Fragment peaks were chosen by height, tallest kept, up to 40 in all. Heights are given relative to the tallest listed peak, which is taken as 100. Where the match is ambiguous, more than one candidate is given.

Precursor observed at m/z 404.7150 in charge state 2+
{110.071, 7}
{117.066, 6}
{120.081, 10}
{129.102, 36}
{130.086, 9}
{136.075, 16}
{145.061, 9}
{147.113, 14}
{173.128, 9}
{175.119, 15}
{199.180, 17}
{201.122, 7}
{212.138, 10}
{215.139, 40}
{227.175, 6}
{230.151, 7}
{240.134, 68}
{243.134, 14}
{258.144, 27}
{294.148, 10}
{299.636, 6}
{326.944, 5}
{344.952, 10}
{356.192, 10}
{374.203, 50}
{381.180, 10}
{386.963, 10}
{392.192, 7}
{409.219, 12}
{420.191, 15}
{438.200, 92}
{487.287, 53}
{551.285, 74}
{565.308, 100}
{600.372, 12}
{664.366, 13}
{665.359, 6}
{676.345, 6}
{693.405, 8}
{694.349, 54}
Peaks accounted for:
- 147.113: y1 +K
- 294.148: y2 +M(ox)
- 381.180: y3 +S
- 438.200: y4 +G
- 551.285: y5 +L
- 664.366: y6 +L
- 145.061: b2 +GS
- 258.144: b3 +L
- 129.102: y1-H2O
- 130.086: y1-NH3
- 374.203: y4-CH4SO
- 420.191: y4-H2O
- 487.287: y5-CH4SO
- 600.372: y6-CH4SO
- 240.134: b3-H2O
- 117.066: a2
- 230.151: a3
Ranked matches:
* GSLLGSM(ox)K, 0.99
Molecular formula: C33H61N9O12S | Theoretical neutral mass: 807.4160 Da | Intensity explained: 57% | Bond coverage: 6 of 7 | Precursor neutral mass: 807.415 Da | Order not shown by the fragments: G1-S2

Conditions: Sample source (organism): Homo sapiens. Proteolysis was carried out with trypsin. Fragmentation was carried out by HCD.